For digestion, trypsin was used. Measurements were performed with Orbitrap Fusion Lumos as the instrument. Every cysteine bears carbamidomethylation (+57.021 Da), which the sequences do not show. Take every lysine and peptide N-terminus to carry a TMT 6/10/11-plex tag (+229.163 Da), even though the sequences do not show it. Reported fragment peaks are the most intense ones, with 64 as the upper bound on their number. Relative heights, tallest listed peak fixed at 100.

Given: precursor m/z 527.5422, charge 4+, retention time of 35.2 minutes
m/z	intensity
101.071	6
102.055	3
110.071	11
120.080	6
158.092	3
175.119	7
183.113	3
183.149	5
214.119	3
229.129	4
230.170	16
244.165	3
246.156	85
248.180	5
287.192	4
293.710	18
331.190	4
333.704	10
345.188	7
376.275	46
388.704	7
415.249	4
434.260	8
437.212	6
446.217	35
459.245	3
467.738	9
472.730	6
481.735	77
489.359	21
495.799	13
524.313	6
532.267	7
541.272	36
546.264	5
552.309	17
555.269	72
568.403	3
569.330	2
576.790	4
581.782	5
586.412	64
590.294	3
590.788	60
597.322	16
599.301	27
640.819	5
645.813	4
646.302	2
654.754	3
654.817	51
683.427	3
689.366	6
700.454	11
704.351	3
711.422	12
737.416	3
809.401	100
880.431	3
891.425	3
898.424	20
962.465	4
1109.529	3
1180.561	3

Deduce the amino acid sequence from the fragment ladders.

With a charge of 4+, the precursor at m/z 527.5422 amounts to 2106.140 Da as a neutral molecule.

The y series goes from the C-terminus, and its starting value is water plus a proton (19.018):
y1 376.275: +357.257 = K(+229.16)
y2 489.359: +113.084 = L/I
y3 586.412: +97.053 = P
y4 700.454: +114.042 = N
Intact peptide (MH+) less the final y ion: 1406.69 = a stretch that the mass alone does not identify

We read the b series from the N-terminus, starting from a proton (1.007):
b1 287.192: +286.185 = G with the terminal +229.16
b2 415.249: +128.057 = Q
b3 552.309: +137.060 = H
b4 689.366: +137.057 = H
b6 891.425: +202.059 = a mass that would fit A + M, or D + S
b7 962.465: +71.040 = A
b8 1109.529: +147.064 = F
b9 1180.561: +71.032 = A

Across the two ladders, b 1180.561 to the complement of y 700.454: 227.14 = a mass that would fit A + R, or L/I + N, or Q + V

So far the sequence reads GQHH<202.059>AFA<227.14>NPLK, with masses in place of the unread parts. Mass does not tell L from I, so L stands for either.

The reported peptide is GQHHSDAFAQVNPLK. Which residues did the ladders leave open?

SD weighs 202.059, for the gap of 202.059.
QV weighs 227.127, for the gap of 227.14.
Peptide mass: 2106.138 Da (calculated).

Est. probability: 99%
Identified fragments:
b7++ 481.735
b8++ 555.269
y3+ 586.412
b9++ 590.788
b10++ 654.817
y1+ 376.275
b6++ 446.217
y2+ 489.359
y3++ 293.710
b3+ 552.309
intact tag 230.170
y4+ 700.454
imm H 110.071
b4++ 345.188
b5++ 388.704
imm F 120.080
imm Q 101.071
b7-H2O++ 472.730
b6-H2O++ 437.212
b4+ 689.366
a3+ 524.313
b8-H2O++ 546.264
b9-H2O++ 581.782
b1+ 287.192
b10-H2O++ 645.813
b7+ 962.465
b2+ 415.249
b6+ 891.425
b11++ 704.351
b9+ 1180.561
y3-H2O+ 568.403
b8+ 1109.529
y4-NH3+ 683.427
internal-VN 214.119
b10-NH3++ 646.302